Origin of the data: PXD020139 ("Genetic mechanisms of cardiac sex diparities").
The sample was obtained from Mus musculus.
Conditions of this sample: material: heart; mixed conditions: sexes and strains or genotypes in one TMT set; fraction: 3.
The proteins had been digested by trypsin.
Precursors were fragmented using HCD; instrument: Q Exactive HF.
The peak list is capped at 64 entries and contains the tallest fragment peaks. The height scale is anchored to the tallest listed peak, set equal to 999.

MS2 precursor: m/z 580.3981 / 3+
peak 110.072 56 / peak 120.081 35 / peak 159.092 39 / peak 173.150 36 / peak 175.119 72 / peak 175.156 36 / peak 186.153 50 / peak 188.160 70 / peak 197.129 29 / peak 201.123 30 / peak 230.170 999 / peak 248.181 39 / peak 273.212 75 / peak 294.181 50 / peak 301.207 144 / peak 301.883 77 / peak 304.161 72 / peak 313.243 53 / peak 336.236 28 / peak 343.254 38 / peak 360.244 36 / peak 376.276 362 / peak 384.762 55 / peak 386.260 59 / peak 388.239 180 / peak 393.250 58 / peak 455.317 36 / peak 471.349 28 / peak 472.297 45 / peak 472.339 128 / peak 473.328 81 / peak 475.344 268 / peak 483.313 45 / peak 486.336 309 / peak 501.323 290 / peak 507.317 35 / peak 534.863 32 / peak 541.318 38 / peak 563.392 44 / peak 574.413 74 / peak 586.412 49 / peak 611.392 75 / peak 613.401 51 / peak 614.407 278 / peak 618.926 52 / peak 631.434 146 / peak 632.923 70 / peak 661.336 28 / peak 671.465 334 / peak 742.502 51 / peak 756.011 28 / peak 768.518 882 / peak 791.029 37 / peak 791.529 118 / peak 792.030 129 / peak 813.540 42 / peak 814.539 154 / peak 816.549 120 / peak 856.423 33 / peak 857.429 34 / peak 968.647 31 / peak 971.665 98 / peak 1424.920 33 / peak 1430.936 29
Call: [TMT6plex]-ASLLK[TMT6plex]PPVVK[TMT6plex]
Estimated confidence: 99%
PTMs: a TMT 6/10/11-plex tag on the N-terminus, a TMT 6/10/11-plex tag on K5 and a TMT 6/10/11-plex tag on K10; Elemental formula: C74[13C]12H150N15[15N]3O18; Theoretical neutral mass: 1738.1689 Da; Error: +2.0 ppm; Backbone bonds with an ion: 9 of 9; Protein match: Myosin-binding protein C, cardiac-type (Mybpc3, O70468); Specificity: one end was not made by the enzyme; Stretches of unproven order: none
Peak identities:
* 230.170 = cleaved tag
* 768.518 = y5
* 376.276 = y1
* 671.465 = y4
* 486.336 = b5++
* 501.323 = b3
* 614.407 = b4
* 475.344 = y2
* 388.239 = b2
* 301.207 = b1
* 971.665 = b5
* 473.328 = a3
* 273.212 = a1
* 574.413 = y3
* 632.923 = b8++
* 393.250 = int(PPVV)
* 384.762 = y5++
* 294.181 = int(PPV)
* 586.412 = a4
* 483.313 = b3-H2O
* 563.392 = y6++
* 360.244 = a2
* 455.317 = int(K[TMT6plex]P)
* 534.863 = b6++
* 201.123 = int(SL)
* 197.129 = int(PV)
* 471.349 = int(LK[TMT6plex])
* 336.236 = y4++